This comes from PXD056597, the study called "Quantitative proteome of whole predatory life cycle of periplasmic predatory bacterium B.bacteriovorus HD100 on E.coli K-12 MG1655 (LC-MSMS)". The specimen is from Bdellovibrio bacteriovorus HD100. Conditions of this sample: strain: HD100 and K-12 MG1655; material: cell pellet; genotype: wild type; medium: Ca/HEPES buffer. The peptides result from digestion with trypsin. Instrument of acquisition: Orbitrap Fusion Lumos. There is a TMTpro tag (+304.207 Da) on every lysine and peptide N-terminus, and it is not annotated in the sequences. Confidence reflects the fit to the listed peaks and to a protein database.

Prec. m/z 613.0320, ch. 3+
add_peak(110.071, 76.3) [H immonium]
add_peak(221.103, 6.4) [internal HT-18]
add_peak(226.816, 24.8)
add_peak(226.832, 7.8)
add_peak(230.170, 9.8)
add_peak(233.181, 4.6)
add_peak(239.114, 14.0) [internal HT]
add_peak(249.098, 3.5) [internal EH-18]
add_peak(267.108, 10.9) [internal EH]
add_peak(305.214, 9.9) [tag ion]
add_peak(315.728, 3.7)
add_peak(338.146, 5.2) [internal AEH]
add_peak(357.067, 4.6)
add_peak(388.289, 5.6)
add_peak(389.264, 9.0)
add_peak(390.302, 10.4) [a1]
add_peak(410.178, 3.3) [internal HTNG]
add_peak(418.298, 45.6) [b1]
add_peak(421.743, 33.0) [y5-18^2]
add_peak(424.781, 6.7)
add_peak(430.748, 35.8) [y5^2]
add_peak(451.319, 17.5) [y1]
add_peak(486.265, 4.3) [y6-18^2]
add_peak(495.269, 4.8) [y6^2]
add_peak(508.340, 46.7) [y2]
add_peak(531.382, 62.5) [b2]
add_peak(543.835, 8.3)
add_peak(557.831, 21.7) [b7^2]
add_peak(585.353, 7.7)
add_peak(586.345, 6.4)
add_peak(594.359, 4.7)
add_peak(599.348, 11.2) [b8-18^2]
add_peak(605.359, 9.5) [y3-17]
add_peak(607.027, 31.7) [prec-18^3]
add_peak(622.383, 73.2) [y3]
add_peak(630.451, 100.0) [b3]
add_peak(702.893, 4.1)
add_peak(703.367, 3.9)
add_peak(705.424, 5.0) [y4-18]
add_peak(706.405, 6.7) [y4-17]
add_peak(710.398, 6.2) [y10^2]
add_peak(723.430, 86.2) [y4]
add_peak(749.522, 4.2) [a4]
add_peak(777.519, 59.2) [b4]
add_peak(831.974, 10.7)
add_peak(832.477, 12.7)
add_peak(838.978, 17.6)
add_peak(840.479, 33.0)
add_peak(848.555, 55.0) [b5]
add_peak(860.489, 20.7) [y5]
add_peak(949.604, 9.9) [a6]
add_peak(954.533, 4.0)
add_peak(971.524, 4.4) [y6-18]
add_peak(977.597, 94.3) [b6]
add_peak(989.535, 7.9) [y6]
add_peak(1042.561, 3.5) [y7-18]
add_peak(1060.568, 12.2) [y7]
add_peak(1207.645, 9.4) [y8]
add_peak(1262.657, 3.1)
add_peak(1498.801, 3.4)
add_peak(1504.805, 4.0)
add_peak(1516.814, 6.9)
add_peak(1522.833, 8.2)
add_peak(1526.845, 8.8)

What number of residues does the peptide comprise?
Peptide length = 11 residues.

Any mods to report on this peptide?
No modification to report.

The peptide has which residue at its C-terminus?
It is lysine (K).

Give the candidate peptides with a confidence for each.
ILVFAEHTNGK
ID confidence: 99%